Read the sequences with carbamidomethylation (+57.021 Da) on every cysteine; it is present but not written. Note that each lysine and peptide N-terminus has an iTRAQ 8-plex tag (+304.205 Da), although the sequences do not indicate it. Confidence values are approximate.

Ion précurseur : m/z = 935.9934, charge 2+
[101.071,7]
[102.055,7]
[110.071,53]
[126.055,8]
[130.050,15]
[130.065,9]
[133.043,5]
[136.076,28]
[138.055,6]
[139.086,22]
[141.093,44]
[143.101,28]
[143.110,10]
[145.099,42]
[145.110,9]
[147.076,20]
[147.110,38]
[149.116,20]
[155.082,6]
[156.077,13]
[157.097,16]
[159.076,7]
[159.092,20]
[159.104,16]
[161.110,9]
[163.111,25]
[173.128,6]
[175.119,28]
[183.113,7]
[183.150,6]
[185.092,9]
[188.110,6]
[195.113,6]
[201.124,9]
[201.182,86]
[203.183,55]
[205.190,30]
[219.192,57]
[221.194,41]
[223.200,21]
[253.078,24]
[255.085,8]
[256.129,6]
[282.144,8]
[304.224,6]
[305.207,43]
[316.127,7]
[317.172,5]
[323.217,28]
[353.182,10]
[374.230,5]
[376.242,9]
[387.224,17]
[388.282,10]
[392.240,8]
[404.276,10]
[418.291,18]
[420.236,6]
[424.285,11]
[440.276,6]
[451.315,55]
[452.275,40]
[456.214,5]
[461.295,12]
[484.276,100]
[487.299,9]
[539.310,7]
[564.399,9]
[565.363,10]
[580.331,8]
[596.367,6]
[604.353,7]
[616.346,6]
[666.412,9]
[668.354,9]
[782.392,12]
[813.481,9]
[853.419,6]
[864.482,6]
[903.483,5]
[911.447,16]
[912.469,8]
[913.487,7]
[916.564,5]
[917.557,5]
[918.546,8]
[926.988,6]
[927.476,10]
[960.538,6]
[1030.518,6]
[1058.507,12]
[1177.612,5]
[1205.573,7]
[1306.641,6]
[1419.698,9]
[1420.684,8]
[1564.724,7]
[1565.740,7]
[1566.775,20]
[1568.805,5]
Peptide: FSENEFFTNK, 0.99
Modified residues: only the fixed ones
Molecular formula: C72[13C]14H127N19[15N]2O25
Mass error: +0.0 ppm
Share of listed intensity explained: 16%
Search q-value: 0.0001
From protein: Nucleosome assembly protein 1-like 4 (C7M84_011268, A0A423T1L6)
Protein positions: 186-195
Species: Penaeus vannamei
Peptide ends: one end was not made by the enzyme
Order not fixed by the main ion series: none
Marked peaks: 102.055 is E immonium; 424.285 is a1; 451.315 is y1; 452.275 is b1; 539.310 is b2; 565.363 is y2; 666.412 is y3; 668.354 is b3; 782.392 is b4; 813.481 is y4; 911.447 is b5; 926.988 is parent-H2O^2; 927.476 is parent-NH3^2; 960.538 is y5; 1030.518 is a6; 1058.507 is b6; 1205.573 is b7; 1306.641 is b8; 1419.698 is y9; 1420.684 is b9

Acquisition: Sample from Penaeus vannamei. Hepatopancreas protein extraction, iTRAQ labelling of pooled subgroups (3 per group), LC-MS/MS on a Q Exactive HF. The sample: material: hepatopancreas; treatment: white spot syndrome virus infection; time: 12 h post infection. Protease used: trypsin. Acquisition instrument: Q Exactive HF.